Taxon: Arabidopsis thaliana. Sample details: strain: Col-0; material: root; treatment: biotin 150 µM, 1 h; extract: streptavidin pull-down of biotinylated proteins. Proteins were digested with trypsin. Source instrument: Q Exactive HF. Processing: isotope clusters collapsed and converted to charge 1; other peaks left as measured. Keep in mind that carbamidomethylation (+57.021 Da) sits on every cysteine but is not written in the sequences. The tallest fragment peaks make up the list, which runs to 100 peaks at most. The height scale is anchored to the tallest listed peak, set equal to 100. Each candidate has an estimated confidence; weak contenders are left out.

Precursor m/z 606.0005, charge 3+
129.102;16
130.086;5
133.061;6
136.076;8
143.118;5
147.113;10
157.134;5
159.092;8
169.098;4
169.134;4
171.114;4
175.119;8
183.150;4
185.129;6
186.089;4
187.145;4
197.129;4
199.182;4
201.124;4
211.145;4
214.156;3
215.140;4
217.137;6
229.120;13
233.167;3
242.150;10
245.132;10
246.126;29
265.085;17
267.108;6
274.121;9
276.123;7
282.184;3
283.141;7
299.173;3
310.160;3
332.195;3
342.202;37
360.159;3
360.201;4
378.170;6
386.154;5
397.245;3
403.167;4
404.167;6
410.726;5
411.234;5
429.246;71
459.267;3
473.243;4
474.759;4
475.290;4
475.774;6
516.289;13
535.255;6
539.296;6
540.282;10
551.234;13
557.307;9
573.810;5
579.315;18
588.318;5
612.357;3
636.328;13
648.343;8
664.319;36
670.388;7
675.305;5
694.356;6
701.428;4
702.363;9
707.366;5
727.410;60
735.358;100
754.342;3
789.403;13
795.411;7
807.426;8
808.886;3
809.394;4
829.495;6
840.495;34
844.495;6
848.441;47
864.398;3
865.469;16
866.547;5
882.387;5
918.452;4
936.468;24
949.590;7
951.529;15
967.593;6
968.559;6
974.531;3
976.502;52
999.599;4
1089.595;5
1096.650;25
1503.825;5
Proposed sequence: HEHFLALQLGIQPGQK (prob. 99%)
Calculated mass: 1814.9792 Da; Mass error: +0.3 ppm; Matched intensity: 56%; Bonds covered: 13 of 15; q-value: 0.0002; Precursor neutral mass: 1814.980 Da
Peak identities: y1+ (147.11), y3+ (332.20), y4+ (429.25), y5+ (557.31), y6+ (670.39), y7+ (727.41), y8+ (840.50), y9+ (968.56), b2+ (267.11), b3+ (404.17), b4+ (551.23), b4++ (276.12), b5+ (664.32), b6+ (735.36), b7+ (848.44), b8+ (976.50), b9+ (1089.60), b10++ (573.81), y1-H2O+ (129.10), y1-NH3+ (130.09), y4-H2O+ (411.23), y5-NH3+ (540.28), y9-NH3+ (951.53), b3-H2O+ (386.15), a5+ (636.33), a6+ (707.37), internal LG-CO (143.12), internal LA-CO (157.13), internal LG (171.11), internal LA (185.13), internal GQ (186.09), internal LQ-CO (214.16), internal LQ (242.15), internal QPG (283.14), internal QLG (299.17)